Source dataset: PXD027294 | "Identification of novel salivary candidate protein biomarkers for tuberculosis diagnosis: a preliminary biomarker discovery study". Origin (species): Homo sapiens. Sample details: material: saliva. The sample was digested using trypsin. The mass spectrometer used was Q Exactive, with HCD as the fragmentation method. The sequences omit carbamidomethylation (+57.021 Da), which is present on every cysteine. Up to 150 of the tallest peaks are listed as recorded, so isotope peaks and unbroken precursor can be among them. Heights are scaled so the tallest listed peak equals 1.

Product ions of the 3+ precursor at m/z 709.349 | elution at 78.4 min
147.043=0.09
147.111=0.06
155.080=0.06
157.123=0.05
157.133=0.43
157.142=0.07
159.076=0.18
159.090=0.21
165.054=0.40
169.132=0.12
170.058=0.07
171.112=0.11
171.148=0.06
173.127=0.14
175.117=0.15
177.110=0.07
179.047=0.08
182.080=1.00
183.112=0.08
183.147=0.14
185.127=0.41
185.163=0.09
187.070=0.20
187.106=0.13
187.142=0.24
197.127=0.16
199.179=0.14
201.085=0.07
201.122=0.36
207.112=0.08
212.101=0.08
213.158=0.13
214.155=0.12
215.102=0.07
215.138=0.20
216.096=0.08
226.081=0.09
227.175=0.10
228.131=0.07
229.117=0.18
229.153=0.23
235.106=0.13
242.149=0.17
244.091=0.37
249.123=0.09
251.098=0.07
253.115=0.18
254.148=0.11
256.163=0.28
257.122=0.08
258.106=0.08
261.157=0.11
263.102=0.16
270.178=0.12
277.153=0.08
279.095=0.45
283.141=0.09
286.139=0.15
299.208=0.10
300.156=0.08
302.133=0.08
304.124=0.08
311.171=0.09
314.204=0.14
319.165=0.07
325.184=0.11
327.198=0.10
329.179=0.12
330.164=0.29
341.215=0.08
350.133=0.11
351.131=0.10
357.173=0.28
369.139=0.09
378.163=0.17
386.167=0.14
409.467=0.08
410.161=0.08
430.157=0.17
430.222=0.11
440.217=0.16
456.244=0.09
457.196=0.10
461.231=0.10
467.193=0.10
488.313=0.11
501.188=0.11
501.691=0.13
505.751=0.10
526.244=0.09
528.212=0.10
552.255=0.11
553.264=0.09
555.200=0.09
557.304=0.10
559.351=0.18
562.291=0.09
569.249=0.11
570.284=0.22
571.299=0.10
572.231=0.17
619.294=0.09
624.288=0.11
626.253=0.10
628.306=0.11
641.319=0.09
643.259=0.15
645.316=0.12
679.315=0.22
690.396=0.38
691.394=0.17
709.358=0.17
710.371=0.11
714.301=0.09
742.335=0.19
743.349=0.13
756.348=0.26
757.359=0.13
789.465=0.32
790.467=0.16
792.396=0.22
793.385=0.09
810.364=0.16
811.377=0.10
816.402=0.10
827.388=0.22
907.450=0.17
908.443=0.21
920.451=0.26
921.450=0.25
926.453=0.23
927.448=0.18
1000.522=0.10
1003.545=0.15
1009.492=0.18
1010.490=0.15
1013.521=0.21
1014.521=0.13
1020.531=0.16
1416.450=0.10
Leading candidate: AIAANEADAVTLDAGLVYDAY
Estimated confidence: 0.99
Other possibilities: -
Chemical formula: C94H144N22O34
Backbone bonds with an ion: 11 of 20
Protein match: Serotransferrin (TF, P02787)
Protein's organism: Homo sapiens
Measured neutral mass: 2125.025 Da
Termini: one end was not made by the enzyme
Peak annotations: 157.133 -> a2 | 182.080 -> y1 | 185.127 -> b2 | 235.106 -> y2-H2O | 242.149 -> int. AGL | 244.091 -> int. DAG | 253.115 -> y2 | 256.163 -> b3 | 257.122 -> int. AAN | 258.106 -> int. ADA | 270.178 -> int. GLV | 286.139 -> int. DAV | 299.208 -> a4 | 314.204 -> int. VTL | 327.198 -> b4 | 330.164 -> int. TLD | 341.215 -> int. AGLV | 350.133 -> y3-H2O | 357.173 -> int. ADAV | 378.163 -> int. VYD | 386.167 -> int. AANE | 430.157 -> int. NEAD | 570.284 -> b6 | 624.288 -> b7-NH3 | 641.319 -> b7 | 743.349 -> y6 | 756.348 -> b8 | 810.364 -> b9-NH3 | 827.388 -> b9 | 908.443 -> b10-H2O | 926.453 -> b10 | 1009.492 -> b11-H2O | 1010.490 -> b11-H2O isotope